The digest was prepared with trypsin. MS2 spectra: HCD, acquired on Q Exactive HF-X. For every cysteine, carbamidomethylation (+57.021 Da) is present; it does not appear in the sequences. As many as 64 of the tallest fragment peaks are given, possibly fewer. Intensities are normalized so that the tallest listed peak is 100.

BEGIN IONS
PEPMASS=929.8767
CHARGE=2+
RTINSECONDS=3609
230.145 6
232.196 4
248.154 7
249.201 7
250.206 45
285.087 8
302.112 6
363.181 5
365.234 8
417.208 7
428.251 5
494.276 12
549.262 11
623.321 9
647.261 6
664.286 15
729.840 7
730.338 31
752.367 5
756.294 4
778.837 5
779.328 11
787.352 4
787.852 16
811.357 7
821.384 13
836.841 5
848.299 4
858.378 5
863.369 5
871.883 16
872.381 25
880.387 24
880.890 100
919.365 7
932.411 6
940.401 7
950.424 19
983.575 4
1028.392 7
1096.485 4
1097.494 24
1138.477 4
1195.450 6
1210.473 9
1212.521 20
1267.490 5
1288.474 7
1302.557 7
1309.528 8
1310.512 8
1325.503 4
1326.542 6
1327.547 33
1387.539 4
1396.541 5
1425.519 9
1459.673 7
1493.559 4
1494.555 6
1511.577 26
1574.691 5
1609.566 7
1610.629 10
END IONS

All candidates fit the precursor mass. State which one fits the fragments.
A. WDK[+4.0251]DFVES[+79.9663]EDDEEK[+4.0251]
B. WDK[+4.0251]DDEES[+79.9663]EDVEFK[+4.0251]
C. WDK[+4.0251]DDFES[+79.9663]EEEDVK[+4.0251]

Candidate C: WDK[+4.0251]DDFES[+79.9663]EEEDVK[+4.0251].

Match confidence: 99%
Assigned peaks:
250.206 y2
365.234 y3
494.276 y4
623.321 y5
752.367 y6
919.365 y7
1310.512 y10
1425.519 y11
779.328 y12(2+)
836.841 y13(2+)
302.112 b2
549.262 b4
664.286 b5
811.357 b6
940.401 b7
1609.566 b12
232.196 y2-H2O
821.384 y7-H3PO4
950.424 y8-H3PO4
1097.494 y9-H3PO4
1212.521 y10-H3PO4
1327.547 y11-H3PO4
1459.673 y12-H3PO4
730.338 y12-H3PO4(2+)
1574.691 y13-H3PO4
787.852 y13-H3PO4(2+)
417.208 b3-NH3
647.261 b5-NH3
1138.477 b9-H3PO4
1396.541 b11-H3PO4
1511.577 b12-H3PO4
756.294 b12-H3PO4(2+)
880.890 parent-H3PO4(2+)
248.154 DK[+4.0251] internal
363.181 DK[+4.0251]D internal